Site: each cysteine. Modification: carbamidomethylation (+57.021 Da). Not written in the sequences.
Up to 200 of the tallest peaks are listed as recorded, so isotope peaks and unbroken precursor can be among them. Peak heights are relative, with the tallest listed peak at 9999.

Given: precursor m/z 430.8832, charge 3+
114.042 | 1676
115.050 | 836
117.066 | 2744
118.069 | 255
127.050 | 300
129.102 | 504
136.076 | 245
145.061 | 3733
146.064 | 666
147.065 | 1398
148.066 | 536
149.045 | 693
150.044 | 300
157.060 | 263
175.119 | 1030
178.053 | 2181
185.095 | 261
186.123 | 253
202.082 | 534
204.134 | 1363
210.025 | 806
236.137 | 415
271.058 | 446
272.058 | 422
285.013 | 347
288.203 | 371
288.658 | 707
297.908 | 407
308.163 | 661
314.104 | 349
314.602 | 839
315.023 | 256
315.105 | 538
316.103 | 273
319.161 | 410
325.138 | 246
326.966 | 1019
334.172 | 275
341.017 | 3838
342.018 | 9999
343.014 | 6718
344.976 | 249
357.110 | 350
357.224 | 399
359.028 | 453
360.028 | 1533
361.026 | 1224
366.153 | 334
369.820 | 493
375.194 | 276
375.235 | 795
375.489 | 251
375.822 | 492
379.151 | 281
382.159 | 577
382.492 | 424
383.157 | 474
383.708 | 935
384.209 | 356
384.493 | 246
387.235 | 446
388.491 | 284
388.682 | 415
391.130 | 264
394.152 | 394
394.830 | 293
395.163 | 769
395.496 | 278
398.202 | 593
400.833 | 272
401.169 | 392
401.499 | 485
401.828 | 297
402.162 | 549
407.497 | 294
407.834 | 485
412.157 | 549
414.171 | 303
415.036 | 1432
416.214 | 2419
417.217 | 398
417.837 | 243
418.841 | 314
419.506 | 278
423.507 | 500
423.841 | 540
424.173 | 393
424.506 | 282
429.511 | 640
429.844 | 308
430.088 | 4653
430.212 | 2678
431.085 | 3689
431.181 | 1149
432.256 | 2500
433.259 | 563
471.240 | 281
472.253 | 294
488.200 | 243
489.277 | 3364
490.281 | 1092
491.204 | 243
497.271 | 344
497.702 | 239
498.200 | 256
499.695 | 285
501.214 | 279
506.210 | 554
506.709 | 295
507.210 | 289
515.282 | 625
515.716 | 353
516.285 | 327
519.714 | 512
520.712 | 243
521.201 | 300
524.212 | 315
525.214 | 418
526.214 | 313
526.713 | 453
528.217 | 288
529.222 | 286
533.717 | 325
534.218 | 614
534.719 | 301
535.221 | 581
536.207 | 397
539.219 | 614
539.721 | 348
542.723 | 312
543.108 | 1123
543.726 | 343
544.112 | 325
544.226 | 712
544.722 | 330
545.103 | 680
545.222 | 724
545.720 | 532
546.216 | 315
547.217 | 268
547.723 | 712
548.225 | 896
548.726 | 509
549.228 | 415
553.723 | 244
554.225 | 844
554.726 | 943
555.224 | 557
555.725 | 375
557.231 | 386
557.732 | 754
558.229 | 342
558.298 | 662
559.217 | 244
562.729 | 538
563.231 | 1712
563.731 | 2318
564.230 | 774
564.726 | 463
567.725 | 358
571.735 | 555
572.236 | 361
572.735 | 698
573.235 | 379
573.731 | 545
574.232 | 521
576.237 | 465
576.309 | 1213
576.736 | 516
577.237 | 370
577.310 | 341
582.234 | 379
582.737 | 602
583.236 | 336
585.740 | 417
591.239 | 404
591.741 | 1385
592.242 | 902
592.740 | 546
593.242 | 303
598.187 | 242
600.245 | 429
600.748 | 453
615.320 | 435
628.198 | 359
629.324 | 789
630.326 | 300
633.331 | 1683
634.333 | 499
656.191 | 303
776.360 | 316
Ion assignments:
mz,ion
204.134,y2
319.161,y3
416.214,y4
186.123,b2
515.282,b5
629.324,b6
776.360,b7
388.682,b7++
129.102,y1-H2O
398.202,y4-H2O
497.271,b5-H2O
417.217,y4 iso1
516.285,b5 iso1
630.326,b6 iso1
First choice: KGDLTNM[Oxidation]VPDGK
Est. probability: 90%
Molecular formula: C53H91N15O20S | Matched intensity: 6% | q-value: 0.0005 | Precursor neutral mass: 1289.628 Da | Residues the ladder does not order: K1-G2, D3-T5, G11-K12

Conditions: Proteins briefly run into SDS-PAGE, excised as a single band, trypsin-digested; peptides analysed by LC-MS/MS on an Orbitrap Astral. enzyme=trypsin. Instrument = Orbitrap Astral.